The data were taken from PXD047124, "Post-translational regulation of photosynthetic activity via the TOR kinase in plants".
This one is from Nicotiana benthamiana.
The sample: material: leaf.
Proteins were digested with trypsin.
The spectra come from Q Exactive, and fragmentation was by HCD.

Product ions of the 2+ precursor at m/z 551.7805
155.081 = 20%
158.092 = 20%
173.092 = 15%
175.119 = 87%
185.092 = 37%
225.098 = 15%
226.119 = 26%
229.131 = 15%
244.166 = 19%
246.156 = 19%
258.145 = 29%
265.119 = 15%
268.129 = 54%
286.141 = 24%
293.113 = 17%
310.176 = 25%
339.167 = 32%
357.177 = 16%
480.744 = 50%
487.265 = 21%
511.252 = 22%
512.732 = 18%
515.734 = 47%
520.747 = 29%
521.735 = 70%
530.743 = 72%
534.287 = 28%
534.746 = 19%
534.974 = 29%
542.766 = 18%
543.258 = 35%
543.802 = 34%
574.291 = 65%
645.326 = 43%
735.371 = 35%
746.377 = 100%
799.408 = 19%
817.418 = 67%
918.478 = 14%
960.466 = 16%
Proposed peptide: (ac)-AATATASSAGPR
Probability correct: 0.99
Elemental formula: C44H75N15O18
Share of listed intensity explained: 57%
Cleavages seen: 7 of 11
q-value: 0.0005
Residues whose order the peaks leave open: A1-A2, S8-P11
Marked peaks:
155.081 = 20% [internal-GP]
158.092 = 20% [y1-NH3]
173.092 = 15% [internal-AT]
175.119 = 87% [y1]
185.092 = 37% [b2]
225.098 = 15% [none]
226.119 = 26% [internal-AGP]
229.131 = 15% [none]
244.166 = 19% [none]
246.156 = 19% [none]
258.145 = 29% [a3]
265.119 = 15% [none]
268.129 = 54% [b3-H2O]
286.141 = 24% [b3]
293.113 = 17% [none]
310.176 = 25% [none]
339.167 = 32% [b4-H2O]
357.177 = 16% [b4]
480.744 = 50% [none]
487.265 = 21% [y5]
511.252 = 22% [b6-H2O]
512.732 = 18% [none]
515.734 = 47% [none]
520.747 = 29% [none]
521.735 = 70% [none]
530.743 = 72% [none]
534.287 = 28% [none]
534.746 = 19% [none]
534.974 = 29% [none]
542.766 = 18% [parent-H2O++]
543.258 = 35% [parent-NH3++]
543.802 = 34% [none]
574.291 = 65% [y6]
645.326 = 43% [y7]
735.371 = 35% [none]
746.377 = 100% [y8]
799.408 = 19% [y9-H2O]
817.418 = 67% [y9]
918.478 = 14% [y10]
960.466 = 16% [none]